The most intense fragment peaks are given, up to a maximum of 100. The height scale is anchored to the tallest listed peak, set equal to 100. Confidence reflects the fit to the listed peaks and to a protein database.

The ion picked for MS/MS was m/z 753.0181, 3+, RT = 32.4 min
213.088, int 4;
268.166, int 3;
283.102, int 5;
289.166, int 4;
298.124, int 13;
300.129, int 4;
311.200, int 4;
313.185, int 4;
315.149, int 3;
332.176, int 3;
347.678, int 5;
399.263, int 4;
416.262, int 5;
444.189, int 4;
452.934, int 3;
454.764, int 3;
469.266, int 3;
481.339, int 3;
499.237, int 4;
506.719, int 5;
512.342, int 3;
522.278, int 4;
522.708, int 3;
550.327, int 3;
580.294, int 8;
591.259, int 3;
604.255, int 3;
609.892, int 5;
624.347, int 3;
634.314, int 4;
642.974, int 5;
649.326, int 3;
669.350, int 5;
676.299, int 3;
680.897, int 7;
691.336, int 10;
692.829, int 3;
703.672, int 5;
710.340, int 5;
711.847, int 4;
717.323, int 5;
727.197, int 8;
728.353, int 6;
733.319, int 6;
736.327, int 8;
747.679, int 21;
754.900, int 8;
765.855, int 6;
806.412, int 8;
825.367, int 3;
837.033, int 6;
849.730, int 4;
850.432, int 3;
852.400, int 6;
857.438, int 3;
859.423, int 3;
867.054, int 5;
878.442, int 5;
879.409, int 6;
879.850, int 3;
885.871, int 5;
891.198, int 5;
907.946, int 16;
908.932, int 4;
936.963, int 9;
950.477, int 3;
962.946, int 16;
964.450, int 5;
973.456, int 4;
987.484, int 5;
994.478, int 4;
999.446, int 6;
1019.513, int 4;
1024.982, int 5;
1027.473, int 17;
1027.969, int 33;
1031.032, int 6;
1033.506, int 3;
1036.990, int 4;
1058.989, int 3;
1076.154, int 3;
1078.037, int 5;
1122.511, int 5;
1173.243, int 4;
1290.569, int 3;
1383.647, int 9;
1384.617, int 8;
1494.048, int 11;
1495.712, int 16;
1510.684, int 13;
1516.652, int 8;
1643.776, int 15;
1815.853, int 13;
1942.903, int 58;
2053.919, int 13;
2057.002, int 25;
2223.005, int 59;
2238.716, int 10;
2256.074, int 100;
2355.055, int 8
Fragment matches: [(1942.903, "y(17)"), (1027.969, "y(18)-NH3 2+ isotope"), (1027.473, "y(18)-NH3 2+"), (907.946, "y(16) 2+"), (962.946, "y(17)-H2O 2+"), (1643.776, "y(14)"), (298.124, "b(2)-NH3"), (2053.919, "y(18)-NH3"), (1383.647, "y(12)"), (879.409, "y(15) 2+"), (765.855, "y(13) 2+"), (710.340, "b(6)-NH3"), (522.278, "y(4)-NH3"), (289.166, "y(2)"), (859.423, "y(7)-NH3"), (315.149, "b(2)")]
Peptide: WQQGNIFSCSVMHEALHNR (prob. 55%)
Measured neutral mass: 2256.032 Da

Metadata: Taxon: Homo sapiens. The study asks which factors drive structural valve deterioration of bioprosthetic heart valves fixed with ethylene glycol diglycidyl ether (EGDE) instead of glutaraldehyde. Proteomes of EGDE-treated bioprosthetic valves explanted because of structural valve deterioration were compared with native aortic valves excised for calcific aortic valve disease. Cleaved with trypsin. Data were collected on maXis.